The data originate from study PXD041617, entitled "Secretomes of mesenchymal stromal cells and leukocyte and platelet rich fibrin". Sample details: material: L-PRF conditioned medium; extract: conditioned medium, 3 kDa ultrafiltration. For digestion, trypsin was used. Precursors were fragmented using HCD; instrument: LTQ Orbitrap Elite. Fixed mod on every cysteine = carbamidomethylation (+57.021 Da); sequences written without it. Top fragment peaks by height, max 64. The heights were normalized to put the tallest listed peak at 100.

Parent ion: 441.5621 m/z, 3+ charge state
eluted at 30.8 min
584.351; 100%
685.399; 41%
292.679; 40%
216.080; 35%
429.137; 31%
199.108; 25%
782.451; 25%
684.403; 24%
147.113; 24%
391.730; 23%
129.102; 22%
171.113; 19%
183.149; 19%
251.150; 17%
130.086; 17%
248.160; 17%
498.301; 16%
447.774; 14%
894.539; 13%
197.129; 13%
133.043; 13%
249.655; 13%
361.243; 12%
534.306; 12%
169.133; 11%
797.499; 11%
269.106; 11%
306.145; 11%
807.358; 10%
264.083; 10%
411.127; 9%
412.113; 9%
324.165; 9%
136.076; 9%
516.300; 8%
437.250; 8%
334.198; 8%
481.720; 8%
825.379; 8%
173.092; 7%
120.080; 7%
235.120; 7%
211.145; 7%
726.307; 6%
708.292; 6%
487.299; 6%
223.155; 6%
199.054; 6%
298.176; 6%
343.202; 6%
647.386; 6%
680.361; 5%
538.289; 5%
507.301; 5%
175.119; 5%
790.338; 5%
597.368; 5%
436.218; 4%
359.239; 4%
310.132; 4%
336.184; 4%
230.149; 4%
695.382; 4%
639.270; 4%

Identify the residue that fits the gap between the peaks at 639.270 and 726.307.
A difference of 87.037 is observed; it matches serine (S), residue mass 87.032.

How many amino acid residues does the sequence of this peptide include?
Residues: 11.

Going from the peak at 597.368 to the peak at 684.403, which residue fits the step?
Difference 87.035, in line with serine (S) (residue mass 87.032).

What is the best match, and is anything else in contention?
CMHPLSVHLTK (prob. 0.99)

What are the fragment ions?
129.102 is y1-H2O+; 130.086 is y1-NH3+; 133.043 is a1+; 147.113 is y1+; 230.149 is y2-H2O+; 248.160 is y2+; 249.655 is y4++; 264.083 is a2+; 298.176 is internal-PLS; 324.165 is internal-SVH; 361.243 is y3+; 411.127 is b3-H2O+; 429.137 is b3+; 437.250 is internal-LSVH; 447.774 is y8++; 481.720 is b8++; 498.301 is y4+; 507.301 is y9-H2O++; 516.300 is y9++; 534.306 is internal-PLSVH; 597.368 is y5+; 639.270 is b5+; 647.386 is internal-PLSVHL; 684.403 is y6+; 708.292 is b6-H2O+; 726.307 is b6+; 807.358 is b7-H2O+; 825.379 is b7+; 894.539 is y8+

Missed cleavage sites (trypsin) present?
None.

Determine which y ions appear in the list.
y1, y2, y3, y4, y5, y6, y8 and y9.

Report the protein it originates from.
Latent-transforming growth factor beta-binding protein 1 (LTBP1, Q14766), residues 689 to 699.